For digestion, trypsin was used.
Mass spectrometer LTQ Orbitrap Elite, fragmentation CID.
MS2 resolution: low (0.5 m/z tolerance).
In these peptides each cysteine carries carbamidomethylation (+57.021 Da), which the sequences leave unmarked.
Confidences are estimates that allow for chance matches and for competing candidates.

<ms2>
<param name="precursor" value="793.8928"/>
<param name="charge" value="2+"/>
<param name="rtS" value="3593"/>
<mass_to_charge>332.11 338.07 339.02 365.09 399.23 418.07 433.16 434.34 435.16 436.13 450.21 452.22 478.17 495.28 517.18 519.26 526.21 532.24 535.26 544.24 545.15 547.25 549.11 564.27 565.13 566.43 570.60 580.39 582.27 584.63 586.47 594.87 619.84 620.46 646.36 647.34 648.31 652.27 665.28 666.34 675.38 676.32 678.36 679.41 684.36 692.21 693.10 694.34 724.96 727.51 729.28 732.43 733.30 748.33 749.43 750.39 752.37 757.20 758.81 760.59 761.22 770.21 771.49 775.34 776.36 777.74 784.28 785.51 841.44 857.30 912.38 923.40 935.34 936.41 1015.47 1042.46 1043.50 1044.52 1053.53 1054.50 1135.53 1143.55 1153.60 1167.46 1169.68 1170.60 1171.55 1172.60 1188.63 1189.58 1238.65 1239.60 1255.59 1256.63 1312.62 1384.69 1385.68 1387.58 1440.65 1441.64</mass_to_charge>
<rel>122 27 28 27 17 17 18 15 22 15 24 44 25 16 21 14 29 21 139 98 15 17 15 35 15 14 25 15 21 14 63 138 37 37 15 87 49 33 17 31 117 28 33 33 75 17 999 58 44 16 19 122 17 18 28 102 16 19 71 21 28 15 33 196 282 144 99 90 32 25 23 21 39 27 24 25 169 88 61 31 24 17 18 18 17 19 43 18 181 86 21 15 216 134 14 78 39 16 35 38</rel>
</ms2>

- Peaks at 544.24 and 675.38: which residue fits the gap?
  Measured gap 131.14 versus residue mass 131.04: a match to methionine (M).

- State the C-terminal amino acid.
  Lysine, K.

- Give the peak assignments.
  y3 = 332.11, y5 = 544.24, y6 = 675.38, y8 = 935.34, y10 = 1188.63, y10++ = 594.87, y12 = 1384.69, y12++ = 693.10, b6 = 652.27, b7 = 749.43, b8 = 912.38, b9 = 1043.50, b11 = 1255.59, b12 = 1312.62, b13 = 1440.65, y5-H2O = 526.21, y10-NH3 = 1171.55, b5-H2O = 478.17, b7-NH3 = 732.43, b11-NH3 = 1238.65, a9 = 1015.47, y5 13C = 545.15, y6 13C = 676.32, b7-NH3 13C = 733.30, y8 13C = 936.41, b9 13C = 1044.52, y10-NH3 13C = 1172.60, y10 13C = 1189.58, b11-NH3 13C = 1239.60, b11 13C = 1256.63, y12 13C = 1385.68, b13 13C = 1441.64

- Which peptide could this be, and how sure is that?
  AMPVPRPYMPDGQK (confidence 99%)

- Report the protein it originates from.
  Peptide/nickel transport system substrate-binding protein (HNR31_003347, A0A7V9Z9G4), residues 376 to 389.

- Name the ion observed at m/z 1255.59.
  The ion at m/z 1255.59 is b11, corresponding to the first 11 residues (AMPVPRPYMPD), charge 1+.